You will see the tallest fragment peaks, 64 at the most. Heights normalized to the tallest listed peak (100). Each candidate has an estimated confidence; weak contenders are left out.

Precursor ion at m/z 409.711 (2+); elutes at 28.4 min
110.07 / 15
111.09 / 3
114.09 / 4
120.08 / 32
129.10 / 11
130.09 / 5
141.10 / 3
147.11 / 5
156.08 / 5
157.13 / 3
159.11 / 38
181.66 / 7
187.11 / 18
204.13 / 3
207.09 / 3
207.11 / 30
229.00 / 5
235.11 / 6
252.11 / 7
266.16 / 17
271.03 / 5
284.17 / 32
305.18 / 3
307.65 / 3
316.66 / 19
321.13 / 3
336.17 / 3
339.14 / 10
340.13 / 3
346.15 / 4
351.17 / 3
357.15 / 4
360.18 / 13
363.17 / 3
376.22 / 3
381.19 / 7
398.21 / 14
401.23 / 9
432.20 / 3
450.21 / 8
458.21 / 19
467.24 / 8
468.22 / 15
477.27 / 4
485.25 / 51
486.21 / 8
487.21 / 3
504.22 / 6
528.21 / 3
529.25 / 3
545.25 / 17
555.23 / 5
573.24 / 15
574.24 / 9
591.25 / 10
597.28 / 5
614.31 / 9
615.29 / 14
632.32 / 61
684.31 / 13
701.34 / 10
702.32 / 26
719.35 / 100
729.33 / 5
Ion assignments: 147.11 -> y1, 284.17 -> y2, 398.21 -> y3, 485.25 -> y4, 632.32 -> y5, 316.66 -> y5²⁺, 719.35 -> y6, 360.18 -> y6²⁺, 187.11 -> b2, 129.10 -> y1-H2O, 130.09 -> y1-NH3, 266.16 -> y2-H2O, 381.19 -> y3-NH3, 467.24 -> y4-H2O, 468.22 -> y4-NH3, 614.31 -> y5-H2O, 615.29 -> y5-NH3, 307.65 -> y5-H2O²⁺, 701.34 -> y6-H2O, 702.32 -> y6-NH3, 351.17 -> y6-H2O²⁺, 159.11 -> a2, 207.11 -> internal-SF-CO, 235.11 -> internal-SF, 252.11 -> internal-NH, 321.13 -> internal-SNH-H2O, 339.14 -> internal-SNH, 486.21 -> internal-FSNH, 110.07 -> H immonium, 120.08 -> F immonium
Proposed sequence: VSFSNHK (99%)
PTMs: none
Formula: C36H55N11O11
Matched intensity: 74%
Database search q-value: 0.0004
Neutral mass: 817.407 Da

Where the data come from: The analysed material came from Arabidopsis thaliana. The sample: material: leaf; extract: anti-GFP immunoprecipitate, on-bead tryptic digest. Digestion enzyme: trypsin. Recorded on LTQ Orbitrap.